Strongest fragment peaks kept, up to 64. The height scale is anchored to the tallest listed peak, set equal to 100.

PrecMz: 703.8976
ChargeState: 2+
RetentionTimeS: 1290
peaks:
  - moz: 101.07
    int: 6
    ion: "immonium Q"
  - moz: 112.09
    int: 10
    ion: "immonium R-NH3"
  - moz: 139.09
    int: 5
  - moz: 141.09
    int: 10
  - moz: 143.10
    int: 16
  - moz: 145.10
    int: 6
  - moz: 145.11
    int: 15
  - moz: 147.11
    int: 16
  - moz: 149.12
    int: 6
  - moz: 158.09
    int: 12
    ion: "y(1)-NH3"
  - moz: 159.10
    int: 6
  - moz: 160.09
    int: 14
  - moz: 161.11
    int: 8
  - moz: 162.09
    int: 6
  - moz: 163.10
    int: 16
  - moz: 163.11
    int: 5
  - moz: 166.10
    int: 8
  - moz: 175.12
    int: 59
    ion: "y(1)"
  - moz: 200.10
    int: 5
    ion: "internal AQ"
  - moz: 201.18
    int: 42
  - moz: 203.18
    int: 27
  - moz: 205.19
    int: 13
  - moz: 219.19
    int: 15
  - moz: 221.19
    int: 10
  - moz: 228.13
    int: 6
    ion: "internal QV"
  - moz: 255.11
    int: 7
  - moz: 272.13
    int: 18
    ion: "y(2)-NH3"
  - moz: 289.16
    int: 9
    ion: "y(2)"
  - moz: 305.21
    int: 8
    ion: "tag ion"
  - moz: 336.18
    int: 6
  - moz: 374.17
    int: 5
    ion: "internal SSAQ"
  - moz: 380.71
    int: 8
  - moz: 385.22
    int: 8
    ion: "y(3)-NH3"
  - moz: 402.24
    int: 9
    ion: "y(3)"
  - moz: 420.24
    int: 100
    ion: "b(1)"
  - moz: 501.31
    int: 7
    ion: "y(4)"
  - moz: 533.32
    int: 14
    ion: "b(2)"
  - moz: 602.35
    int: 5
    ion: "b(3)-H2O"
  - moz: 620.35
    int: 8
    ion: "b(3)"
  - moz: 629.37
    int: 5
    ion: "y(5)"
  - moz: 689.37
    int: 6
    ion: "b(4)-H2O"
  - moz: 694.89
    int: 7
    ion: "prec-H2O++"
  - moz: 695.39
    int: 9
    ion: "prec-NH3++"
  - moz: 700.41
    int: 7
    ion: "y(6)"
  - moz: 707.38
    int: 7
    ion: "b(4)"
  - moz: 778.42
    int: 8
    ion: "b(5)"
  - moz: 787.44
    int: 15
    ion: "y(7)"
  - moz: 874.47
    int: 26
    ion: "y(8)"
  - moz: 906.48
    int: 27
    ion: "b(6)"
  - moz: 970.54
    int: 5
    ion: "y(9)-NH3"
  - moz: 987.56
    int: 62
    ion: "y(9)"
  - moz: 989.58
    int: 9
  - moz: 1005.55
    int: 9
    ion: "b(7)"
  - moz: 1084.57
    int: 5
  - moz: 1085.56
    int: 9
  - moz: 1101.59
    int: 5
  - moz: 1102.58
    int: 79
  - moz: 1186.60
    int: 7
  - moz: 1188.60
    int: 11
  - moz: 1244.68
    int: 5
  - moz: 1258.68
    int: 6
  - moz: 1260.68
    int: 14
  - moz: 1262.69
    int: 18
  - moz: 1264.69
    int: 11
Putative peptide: [iTRAQ8plex]-DLSSAQVLNR (99%)
Modified residues: an iTRAQ 8-plex tag on the N-terminus | Formula: C52[13C]7H103N18[15N]O20 | Mass error: -1.8 ppm | Bonds covered: 9 of 9 | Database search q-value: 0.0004 | Taxon: Microcystis aeruginosa | Precursor neutral mass: 1405.781 Da

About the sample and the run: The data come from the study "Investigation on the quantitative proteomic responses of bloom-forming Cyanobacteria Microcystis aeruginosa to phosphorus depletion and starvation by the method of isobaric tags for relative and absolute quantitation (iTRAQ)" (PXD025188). The origin of the sample is Microcystis aeruginosa. Cells ground in liquid nitrogen, TCA/acetone precipitation, SDT lysis, FASP trypsin digestion, 8-plex iTRAQ labelling, pooled, SCX fractionation into 15 fractions, C18 nanoLC-MS/MS (60 min) on Q Exactive, positive mode, top-10 HCD. Protease used: trypsin. Spectra were acquired by HCD fragmentation; the instrument was Q Exactive HF.